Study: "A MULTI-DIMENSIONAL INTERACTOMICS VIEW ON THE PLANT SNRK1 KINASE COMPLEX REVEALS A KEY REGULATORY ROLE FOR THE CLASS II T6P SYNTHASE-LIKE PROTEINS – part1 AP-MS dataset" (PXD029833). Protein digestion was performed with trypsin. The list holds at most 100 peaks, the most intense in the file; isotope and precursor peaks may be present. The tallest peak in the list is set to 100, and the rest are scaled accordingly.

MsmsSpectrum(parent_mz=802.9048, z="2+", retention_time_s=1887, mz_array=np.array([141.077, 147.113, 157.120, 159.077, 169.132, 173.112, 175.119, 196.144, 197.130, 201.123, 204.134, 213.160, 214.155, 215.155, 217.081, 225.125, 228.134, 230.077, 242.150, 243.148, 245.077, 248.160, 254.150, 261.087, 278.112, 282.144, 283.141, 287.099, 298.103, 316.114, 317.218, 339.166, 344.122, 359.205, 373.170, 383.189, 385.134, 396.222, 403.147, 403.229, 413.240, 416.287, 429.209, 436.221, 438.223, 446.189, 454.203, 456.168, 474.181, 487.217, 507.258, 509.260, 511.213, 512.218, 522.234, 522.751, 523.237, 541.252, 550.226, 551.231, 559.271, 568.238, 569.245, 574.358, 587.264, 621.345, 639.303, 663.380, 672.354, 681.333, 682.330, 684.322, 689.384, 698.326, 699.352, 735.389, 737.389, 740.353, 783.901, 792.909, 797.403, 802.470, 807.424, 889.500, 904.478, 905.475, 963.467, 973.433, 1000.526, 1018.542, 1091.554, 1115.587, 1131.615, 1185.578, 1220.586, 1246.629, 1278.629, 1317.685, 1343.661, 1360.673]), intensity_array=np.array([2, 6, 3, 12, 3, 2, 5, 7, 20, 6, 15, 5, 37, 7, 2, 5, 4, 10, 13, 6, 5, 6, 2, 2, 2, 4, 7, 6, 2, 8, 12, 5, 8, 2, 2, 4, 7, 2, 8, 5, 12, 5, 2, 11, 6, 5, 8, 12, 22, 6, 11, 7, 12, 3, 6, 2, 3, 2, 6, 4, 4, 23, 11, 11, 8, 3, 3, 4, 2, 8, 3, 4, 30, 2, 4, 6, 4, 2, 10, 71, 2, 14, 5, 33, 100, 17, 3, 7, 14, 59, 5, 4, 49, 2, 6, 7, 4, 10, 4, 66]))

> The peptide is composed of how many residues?
Peptide length = 16 residues.

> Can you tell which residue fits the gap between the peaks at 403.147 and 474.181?
gap=71.034; residue=alanine (A); residue mass=71.037

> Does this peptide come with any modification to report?
Yes, it is modified: deamidation on N10.

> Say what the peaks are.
{"147.113": "y1", "204.134": "y2", "317.218": "y3", "416.287": "y4", "574.358": "y6", "689.384": "y7", "889.500": "y9", "1018.542": "y10", "1131.615": "y11", "1317.685": "y13", "159.077": "b2", "403.147": "b4", "474.181": "b5", "587.264": "b6", "672.354": "y7-NH3", "1000.526": "y10-H2O", "385.134": "b4-H2O", "456.168": "b5-H2O", "446.189": "a5", "559.271": "a6", "298.103": "internal AED-H2O", "316.114": "internal AED", "373.170": "internal SLN[Deamidated]G"}

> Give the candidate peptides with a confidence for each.
SAEDAIESLN[Deamidated]GTVIGK
Match confidence: 99%